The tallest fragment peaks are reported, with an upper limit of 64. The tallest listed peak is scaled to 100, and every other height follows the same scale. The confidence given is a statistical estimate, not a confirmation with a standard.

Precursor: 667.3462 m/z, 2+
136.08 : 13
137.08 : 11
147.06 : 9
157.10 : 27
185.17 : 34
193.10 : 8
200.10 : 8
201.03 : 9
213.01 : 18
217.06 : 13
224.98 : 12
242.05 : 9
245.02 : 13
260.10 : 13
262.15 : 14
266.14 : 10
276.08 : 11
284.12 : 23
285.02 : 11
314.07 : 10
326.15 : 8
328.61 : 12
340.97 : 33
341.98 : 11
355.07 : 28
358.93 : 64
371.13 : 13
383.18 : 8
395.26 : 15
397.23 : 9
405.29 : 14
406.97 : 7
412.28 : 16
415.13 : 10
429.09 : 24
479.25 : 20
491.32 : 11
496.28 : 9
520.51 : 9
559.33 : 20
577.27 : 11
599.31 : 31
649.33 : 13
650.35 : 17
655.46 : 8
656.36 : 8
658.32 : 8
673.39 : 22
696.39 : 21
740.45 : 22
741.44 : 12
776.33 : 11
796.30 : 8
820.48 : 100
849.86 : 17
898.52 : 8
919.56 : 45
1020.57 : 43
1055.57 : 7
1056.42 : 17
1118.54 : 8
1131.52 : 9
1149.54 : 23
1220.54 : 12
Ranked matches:
- LAETVFNFQEK(+8) (0.99)
Modifications: a heavy SILAC label on K11; Chemical formula: C55[13C]6H92N12[15N]2O19; Precursor error: -2.0 ppm; Explained intensity: 40%; Backbone bonds with an ion: 9 of 10; Precursor neutral mass: 1332.678 Da
Annotation:
136.08 : 13 <?>
137.08 : 11 <?>
147.06 : 9 <?>
157.10 : 27 <a2>
185.17 : 34 <b2>
193.10 : 8 <?>
200.10 : 8 <?>
201.03 : 9 <?>
213.01 : 18 <?>
217.06 : 13 <?>
224.98 : 12 <?>
242.05 : 9 <?>
245.02 : 13 <?>
260.10 : 13 <?>
262.15 : 14 <?>
266.14 : 10 <?>
276.08 : 11 <?>
284.12 : 23 <y2>
285.02 : 11 <?>
314.07 : 10 <b3>
326.15 : 8 <?>
328.61 : 12 <?>
340.97 : 33 <?>
341.98 : 11 <?>
355.07 : 28 <?>
358.93 : 64 <?>
371.13 : 13 <?>
383.18 : 8 <?>
395.26 : 15 <y3-NH3>
397.23 : 9 <b4-H2O>
405.29 : 14 <?>
406.97 : 7 <?>
412.28 : 16 <y3>
415.13 : 10 <b4>
429.09 : 24 <?>
479.25 : 20 <?>
491.32 : 11 <?>
496.28 : 9 <b5-H2O>
520.51 : 9 <?>
559.33 : 20 <y4>
577.27 : 11 <?>
599.31 : 31 <?>
649.33 : 13 <?>
650.35 : 17 <?>
655.46 : 8 <y5-H2O>
656.36 : 8 <y5-NH3>
658.32 : 8 <prec-H2O(2+)>
673.39 : 22 <y5>
696.39 : 21 <?>
740.45 : 22 <?>
741.44 : 12 <?>
776.33 : 11 <?>
796.30 : 8 <?>
820.48 : 100 <y6>
849.86 : 17 <?>
898.52 : 8 <?>
919.56 : 45 <y7>
1020.57 : 43 <y8>
1055.57 : 7 <?>
1056.42 : 17 <?>
1118.54 : 8 <?>
1131.52 : 9 <?>
1149.54 : 23 <y9>
1220.54 : 12 <y10>

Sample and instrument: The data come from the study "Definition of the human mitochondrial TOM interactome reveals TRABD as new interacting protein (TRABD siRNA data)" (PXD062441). Taxon: Homo sapiens. Recorded for this sample: strain: HEK293 Flp-In T-REx; material: whole cell lysate; medium: SILAC DMEM high glucose with 10% dialyzed FBS; time: 72 h after siRNA transfection; silac mix: TRABD siRNA versus non-targeting siRNA. The peptides come from proteins digested with trypsin. Measured on Orbitrap Ascend (HCD). Fragment masses are of low resolution, good to about 0.5 m/z.